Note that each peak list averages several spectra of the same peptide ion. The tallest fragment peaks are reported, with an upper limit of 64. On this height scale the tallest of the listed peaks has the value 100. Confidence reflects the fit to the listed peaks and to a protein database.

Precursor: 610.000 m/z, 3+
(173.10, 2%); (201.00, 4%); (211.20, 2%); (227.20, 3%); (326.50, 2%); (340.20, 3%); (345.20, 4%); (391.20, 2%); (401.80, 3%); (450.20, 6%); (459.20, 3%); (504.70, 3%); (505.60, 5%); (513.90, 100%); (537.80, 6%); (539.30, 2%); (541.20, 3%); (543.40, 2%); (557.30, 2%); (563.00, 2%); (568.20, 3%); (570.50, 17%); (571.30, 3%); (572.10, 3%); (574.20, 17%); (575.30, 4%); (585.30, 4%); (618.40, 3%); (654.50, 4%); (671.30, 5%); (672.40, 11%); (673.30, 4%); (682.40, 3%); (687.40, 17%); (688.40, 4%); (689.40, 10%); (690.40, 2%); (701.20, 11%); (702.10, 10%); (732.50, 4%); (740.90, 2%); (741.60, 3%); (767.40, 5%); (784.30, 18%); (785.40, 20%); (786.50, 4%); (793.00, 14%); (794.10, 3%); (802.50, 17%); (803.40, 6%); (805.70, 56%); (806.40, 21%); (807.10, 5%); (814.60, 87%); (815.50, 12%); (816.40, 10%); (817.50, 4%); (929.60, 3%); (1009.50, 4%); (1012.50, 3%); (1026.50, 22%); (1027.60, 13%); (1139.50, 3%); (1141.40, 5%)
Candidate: TVFGNVALPLELDNTPK 99%
Calculated monoisotopic mass: 1826.9778 Da
Matched intensity: 74%
Backbone bonds with an ion: 12 of 16
From protein: Methionine import ATP-binding protein MetN (metN, P30750)
Location: 98-114
Taxon: Escherichia coli
Stretches of unproven order: T1-V2, G4-V6, P16-K17
Peak identities: [(345.20, "y3"), (459.20, "y4"), (574.20, "y5"), (687.40, "y6"), (816.40, "y7"), (929.60, "y8"), (1026.50, "y9"), (513.90, "y9²⁺"), (570.50, "y10²⁺"), (740.90, "y14²⁺"), (814.60, "y15²⁺"), (618.40, "b6"), (689.40, "b7"), (802.50, "b8"), (401.80, "b8²⁺"), (1012.50, "b10"), (793.00, "b15²⁺"), (227.20, "y2-NH3"), (557.30, "y5-NH3"), (1009.50, "y9-NH3"), (805.70, "y15-H2O²⁺"), (672.40, "b7-NH3"), (785.40, "b8-NH3"), (575.30, "y5 13C"), (673.30, "b7-NH3 13C"), (688.40, "y6 13C"), (690.40, "b7 13C"), (786.50, "b8-NH3 13C"), (803.40, "b8 13C"), (817.50, "y7 13C"), (1027.60, "y9 13C")]

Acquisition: The sample material stems from Escherichia coli. The peptide ions were fragmented by CID. Fragments were measured at unit resolution, so match them within 0.5 m/z.